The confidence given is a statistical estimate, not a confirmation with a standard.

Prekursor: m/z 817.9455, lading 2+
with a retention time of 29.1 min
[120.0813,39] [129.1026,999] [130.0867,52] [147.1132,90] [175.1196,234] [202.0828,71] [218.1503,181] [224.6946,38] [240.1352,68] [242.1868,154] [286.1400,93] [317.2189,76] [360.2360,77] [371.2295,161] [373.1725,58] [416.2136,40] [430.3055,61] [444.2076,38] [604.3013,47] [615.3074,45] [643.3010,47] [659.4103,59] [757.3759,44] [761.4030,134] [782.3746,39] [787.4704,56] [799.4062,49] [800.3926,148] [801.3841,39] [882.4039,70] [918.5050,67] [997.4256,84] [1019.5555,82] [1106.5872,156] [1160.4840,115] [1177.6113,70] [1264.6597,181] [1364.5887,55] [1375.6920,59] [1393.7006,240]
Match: IKESASTMQTQLVAK [99%]
Molecular formula: C69H123N19O24S | Precursor mass error: +3.4 ppm | Intensity explained: 65% | Bonds covered: 12 of 14 | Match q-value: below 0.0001 | Observed mass: 1633.876 Da
Peak identities: y1-H2O = 129.10, y1-NH3 = 130.09, y1 = 147.11, y2 = 218.15, b2 = 242.19, y3 = 317.22, b3 = 371.23, internal KESA = 416.21, y4 = 430.31, y6 = 659.41, y14 2+ = 761.40, y7 = 787.47, y8 = 918.51, y9 = 1019.56, y10 = 1106.59, y12 = 1264.66, y13-H2O = 1375.69, y13 = 1393.70
Another precursor seems to contribute: SGGAGFYDYDEDGKR (2+), giving y1 = 175.12, b3 = 202.08, y3 = 360.24, y8 = 997.43, y9 = 1160.48

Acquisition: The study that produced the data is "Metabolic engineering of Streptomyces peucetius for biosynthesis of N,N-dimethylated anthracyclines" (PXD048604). The sample originates from Streptomyces peucetius subsp. caesius. Proteins were proteolysed with trypsin. Instrument: Q Exactive HF (fragmentation by HCD).